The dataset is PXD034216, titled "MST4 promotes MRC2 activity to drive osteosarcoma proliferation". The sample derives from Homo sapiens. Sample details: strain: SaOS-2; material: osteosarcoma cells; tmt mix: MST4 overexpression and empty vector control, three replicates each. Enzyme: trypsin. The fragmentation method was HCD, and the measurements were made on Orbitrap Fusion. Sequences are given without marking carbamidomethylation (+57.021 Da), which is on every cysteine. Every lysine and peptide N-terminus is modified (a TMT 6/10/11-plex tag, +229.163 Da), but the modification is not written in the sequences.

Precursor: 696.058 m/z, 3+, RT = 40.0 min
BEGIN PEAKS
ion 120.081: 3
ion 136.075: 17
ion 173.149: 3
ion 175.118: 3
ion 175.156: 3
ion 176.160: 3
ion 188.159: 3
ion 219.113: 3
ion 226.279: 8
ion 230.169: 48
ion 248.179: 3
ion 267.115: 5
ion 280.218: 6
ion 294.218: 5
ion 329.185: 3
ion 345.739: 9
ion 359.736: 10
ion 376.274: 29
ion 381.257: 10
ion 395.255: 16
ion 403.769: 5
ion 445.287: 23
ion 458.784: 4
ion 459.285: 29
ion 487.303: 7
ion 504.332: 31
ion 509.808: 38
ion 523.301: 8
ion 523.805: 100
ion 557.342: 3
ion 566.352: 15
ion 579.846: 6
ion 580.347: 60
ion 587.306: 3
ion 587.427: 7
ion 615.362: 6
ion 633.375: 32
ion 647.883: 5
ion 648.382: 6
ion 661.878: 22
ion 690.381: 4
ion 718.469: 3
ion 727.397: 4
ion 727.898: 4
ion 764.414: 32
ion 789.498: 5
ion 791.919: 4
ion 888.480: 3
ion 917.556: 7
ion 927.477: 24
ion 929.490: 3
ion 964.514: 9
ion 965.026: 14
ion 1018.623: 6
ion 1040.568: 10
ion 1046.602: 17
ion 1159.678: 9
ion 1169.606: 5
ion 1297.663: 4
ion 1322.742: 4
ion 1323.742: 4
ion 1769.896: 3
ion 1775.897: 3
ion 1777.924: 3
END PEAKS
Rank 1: KMAQELYMEQK [near certain]
Calculated monoisotopic mass: 2085.1571 Da
Backbone bonds with an ion: 10 of 10
Protein: Eukaryotic translation initiation factor 3 subunit B (EIF3B, P55884)
Protein positions: 762-772
Precursor neutral mass: 2085.152 Da
Order taken from the database: none
Explained peaks: immonium Y 136.075, whole tag 230.169, b1^2 294.218, b2^2 359.736, y1 376.274, b3^2 395.255, b4^2 459.285, y2-NH3 487.303, y2 504.332, b5^2 523.805, b6^2 580.347, b1 587.427, y3-H2O 615.362, y3 633.375, b7^2 661.878, prec-NH3^3 690.381, b2 718.469, b8^2 727.397, b8^2 M+1 727.898, y4 764.414, b3 789.498, b9^2 791.919, b4 917.556, y5 927.477, y6 1040.568, b5 1046.602, b6 1159.678, y7 1169.606, y8 1297.663, b7 1322.742, b7 M+1 1323.742